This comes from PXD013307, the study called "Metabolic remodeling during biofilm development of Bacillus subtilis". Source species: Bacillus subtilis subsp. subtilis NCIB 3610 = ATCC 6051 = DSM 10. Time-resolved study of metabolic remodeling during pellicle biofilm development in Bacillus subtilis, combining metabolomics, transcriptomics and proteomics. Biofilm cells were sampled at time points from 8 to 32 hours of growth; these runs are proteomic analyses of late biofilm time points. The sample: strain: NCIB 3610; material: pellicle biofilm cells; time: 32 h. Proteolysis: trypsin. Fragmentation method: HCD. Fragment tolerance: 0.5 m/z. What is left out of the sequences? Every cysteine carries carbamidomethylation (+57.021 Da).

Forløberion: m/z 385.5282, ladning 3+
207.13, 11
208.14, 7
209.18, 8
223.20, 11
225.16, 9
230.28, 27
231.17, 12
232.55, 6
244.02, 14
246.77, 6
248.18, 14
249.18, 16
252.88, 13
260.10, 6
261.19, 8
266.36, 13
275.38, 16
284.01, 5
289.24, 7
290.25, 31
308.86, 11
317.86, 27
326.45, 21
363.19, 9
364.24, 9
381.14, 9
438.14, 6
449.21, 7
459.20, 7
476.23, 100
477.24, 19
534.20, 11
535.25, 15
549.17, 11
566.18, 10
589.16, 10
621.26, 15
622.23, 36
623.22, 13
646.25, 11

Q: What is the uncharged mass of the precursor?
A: 1153.563 Da, i.e. (m/z − 1.00728) × 3.

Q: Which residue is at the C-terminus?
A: Arginine, R.

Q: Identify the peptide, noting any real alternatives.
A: KHDQGLWDR
Match confidence: 99%
Competing matches: nothing close

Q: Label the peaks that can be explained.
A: {"248.18": "b2-H2O", "249.18": "b2-NH3", "289.24": "b7^3", "290.25": "y2", "363.19": "b3-H2O", "381.14": "b3", "459.20": "y3-NH3", "476.23": "y3", "477.24": "y3 iso1", "566.18": "b5", "589.16": "y4", "646.25": "y5"}

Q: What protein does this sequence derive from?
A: Uncharacterized protein YwhD (ywhD, P70996), residues 150 to 158.

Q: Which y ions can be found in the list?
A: y2, y3, y4 and y5.

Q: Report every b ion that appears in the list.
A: b3, b5 and b7.